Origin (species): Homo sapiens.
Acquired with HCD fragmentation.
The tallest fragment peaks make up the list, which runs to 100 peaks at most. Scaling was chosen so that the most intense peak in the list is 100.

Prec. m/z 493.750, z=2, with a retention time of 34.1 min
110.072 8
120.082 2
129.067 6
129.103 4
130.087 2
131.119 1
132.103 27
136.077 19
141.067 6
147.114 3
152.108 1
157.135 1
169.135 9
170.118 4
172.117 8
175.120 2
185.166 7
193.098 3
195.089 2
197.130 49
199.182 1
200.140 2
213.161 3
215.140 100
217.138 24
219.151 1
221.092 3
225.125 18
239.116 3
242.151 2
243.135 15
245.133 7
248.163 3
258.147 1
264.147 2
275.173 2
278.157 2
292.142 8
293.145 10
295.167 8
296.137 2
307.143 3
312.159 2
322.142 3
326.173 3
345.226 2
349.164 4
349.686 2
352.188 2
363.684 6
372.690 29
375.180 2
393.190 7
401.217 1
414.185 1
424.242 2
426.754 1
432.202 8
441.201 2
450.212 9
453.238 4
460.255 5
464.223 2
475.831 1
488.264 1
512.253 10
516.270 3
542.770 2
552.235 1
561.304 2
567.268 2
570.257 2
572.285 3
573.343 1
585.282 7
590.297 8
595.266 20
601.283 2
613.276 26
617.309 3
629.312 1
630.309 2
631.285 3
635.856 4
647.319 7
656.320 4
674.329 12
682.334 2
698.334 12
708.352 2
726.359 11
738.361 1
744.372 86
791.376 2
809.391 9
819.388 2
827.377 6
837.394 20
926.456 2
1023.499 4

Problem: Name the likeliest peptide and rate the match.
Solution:
1. ELPGHTGYL: 90%

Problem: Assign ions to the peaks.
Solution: 215.140 = a2, 744.372 = y7, 372.690 = y7++, 132.103 = y1, 613.276 = PGHTGY internal, 837.394 = b8-H2O, 136.077 = imm. Y, 225.125 = b2-H2O, 243.135 = b2, 674.329 = b7-H2O, 726.359 = y7-H2O, 450.212 = PGHTG internal, 110.072 = imm. H, 295.167 = y2, 590.297 = y5, 292.142 = PGH internal, 393.190 = PGHT internal, 647.319 = y6, 363.684 = y7-H2O++, 453.238 = y4, 239.116 = HT internal, 322.142 = TGY internal, 221.092 = GY internal, 193.098 = GY-CO internal, 617.309 = b6-H2O, 572.285 = y5-H2O, 296.137 = GHT internal, 195.089 = GH internal, 352.188 = y3, 629.312 = y6-H2O

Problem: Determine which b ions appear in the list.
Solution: b2.

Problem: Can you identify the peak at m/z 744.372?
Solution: The peak at m/z 744.372 belongs to y7, i.e. the last 7 residues (PGHTGYL), charge 1+.

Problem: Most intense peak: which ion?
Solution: The annotation at m/z 215.140 is a2, which stands for the first 2 residues (EL), charge 1+, minus CO.